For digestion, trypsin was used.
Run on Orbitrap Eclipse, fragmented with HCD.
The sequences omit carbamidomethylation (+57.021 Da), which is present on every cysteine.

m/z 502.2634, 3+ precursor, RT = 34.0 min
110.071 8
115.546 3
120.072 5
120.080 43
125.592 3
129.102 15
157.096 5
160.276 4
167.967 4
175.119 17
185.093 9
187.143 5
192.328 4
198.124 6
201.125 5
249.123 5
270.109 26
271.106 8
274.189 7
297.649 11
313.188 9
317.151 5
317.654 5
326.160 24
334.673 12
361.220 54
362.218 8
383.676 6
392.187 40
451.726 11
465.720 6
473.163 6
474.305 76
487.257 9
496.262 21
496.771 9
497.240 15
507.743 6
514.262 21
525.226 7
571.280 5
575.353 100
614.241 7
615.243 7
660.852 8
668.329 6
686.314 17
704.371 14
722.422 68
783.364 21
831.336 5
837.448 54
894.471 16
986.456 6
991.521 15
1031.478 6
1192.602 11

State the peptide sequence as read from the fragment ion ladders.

With a charge of 3+, the precursor at m/z 502.2634 amounts to 1503.768 Da as a neutral molecule.

y series, C-terminal end first, starting from the mass of water plus a proton (19.018):
y1 175.119: +156.101 = R
y2 274.189: +99.070 = V
y3 361.220: +87.031 = S
y4 474.305: +113.085 = L/I
y5 575.353: +101.048 = T
y6 722.422: +147.069 = F
y7 837.448: +115.026 = D
y8 894.471: +57.023 = G
y9 991.521: +97.050 = P
y11 1192.602: +201.081 = a gap consistent with N + S
Between the last y ion and the whole peptide (MH+): 312.17 = residues left unassigned

b ladder from the N-terminus, baseline proton = 1.007:
b2 185.093: +184.086 = a gap consistent with P + S
b3 313.188: +128.095 = K
b5 514.262: +201.074 = a gap consistent with N + S
b 783.364: +269.102 = residues left unassigned
b 1031.478: +248.114 = a gap consistent with F + T

That gives [184.086]K[201.074]PGDFTLSVR; these steps do not settle the rest. Read L as L or I.

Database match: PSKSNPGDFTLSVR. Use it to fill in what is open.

184.086: PS, 184.085 by calculation
201.074: SN, 201.075 by calculation
Peptide mass: 1503.768 Da (calculated).

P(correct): 0.99
Marked peaks:
  120.080 imm F
  157.096 b3^2+
  175.119 y1
  185.093 b2
  201.125 internal LS
  249.123 b5-NH3^2+
  270.109 internal PGD
  274.189 y2
  297.649 b6-NH3^2+
  313.188 b3
  326.160 b7-NH3^2+
  334.673 b7^2+
  361.220 y3
  383.676 b8-NH3^2+
  392.187 b8^2+
  465.720 b9^2+
  474.305 y4
  487.257 y9-H2O^2+
  496.262 y9^2+
  497.240 b5-NH3
  514.262 b5
  575.353 y5
  660.852 y12^2+
  704.371 y13^2+
  722.422 y6
  783.364 b8
  837.448 y7
  894.471 y8
  991.521 y9
  1031.478 b10
  1192.602 y11